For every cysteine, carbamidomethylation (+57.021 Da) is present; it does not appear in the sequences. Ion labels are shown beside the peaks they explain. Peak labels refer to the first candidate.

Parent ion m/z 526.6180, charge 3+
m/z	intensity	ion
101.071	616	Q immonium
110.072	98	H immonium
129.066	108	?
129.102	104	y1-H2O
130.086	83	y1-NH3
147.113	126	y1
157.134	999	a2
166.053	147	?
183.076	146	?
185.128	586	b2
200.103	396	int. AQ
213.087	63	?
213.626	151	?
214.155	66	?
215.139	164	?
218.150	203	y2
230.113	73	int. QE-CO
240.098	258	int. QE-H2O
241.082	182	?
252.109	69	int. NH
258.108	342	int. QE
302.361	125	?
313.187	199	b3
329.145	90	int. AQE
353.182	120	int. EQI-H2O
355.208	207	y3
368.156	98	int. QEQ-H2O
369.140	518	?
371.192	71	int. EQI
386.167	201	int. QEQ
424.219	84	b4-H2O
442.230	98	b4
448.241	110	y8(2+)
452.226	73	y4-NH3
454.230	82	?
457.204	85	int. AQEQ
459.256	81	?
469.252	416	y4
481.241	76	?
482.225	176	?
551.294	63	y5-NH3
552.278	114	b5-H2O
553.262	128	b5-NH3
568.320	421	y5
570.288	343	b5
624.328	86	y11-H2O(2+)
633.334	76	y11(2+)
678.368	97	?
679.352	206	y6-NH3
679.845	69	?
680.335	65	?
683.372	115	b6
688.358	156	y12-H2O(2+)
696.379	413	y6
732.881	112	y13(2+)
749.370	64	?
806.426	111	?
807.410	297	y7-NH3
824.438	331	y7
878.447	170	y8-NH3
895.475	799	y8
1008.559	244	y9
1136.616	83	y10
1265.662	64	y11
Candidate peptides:
* LAQEQIAQQVNHAK: 99%
Modified residues: none; Chemical formula: C67H112N22O22; Share of listed intensity explained: 80%; Backbone bonds with an ion: 13 of 13; Protein match: ATP synthase subunit b (atpF, Q5ZR97); Location: 104-117; Protein's organism: Legionella pneumophila; Neutral mass: 1576.832 Da

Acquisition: Species: Legionella pneumophila. The sample was digested using trypsin. Peptides were fragmented with HCD and the spectra were recorded on Q Exactive.